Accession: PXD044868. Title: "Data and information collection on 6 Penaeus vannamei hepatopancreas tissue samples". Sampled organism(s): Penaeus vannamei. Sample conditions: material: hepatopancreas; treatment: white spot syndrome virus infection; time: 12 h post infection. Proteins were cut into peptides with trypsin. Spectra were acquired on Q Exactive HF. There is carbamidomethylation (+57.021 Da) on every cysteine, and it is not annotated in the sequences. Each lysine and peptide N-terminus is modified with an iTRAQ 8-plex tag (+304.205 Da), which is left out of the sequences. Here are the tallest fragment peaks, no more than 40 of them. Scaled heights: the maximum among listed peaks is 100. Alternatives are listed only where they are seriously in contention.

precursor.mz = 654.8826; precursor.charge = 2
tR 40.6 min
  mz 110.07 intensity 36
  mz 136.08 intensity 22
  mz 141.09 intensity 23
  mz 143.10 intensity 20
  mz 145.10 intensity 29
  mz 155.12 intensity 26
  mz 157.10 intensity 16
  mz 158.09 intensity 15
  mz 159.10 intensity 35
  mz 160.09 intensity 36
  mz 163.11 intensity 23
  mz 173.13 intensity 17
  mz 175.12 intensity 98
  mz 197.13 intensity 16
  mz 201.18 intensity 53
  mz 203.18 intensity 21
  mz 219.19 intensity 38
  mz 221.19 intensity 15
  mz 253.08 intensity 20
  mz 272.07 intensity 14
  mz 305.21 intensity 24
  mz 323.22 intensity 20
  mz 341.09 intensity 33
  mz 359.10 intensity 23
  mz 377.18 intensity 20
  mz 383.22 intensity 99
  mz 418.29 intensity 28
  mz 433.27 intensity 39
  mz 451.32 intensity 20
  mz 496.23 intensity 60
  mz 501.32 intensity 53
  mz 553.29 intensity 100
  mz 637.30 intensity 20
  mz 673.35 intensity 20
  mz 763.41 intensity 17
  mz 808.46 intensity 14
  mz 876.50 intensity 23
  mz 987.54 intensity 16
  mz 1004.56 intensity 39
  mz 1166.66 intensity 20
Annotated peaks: y1-NH3+ = 158.09; y1+ = 175.12; b1+ = 433.27; y4+ = 501.32; y6+ = 763.41; b4+ = 808.46; y7+ = 876.50
Possible sequences: {"QLFDQVVR": "98%"}
Intensity explained: 21%; Neutral mass: 1307.751 Da; Order not fixed by the main ion series: F3-D4, Q5-V7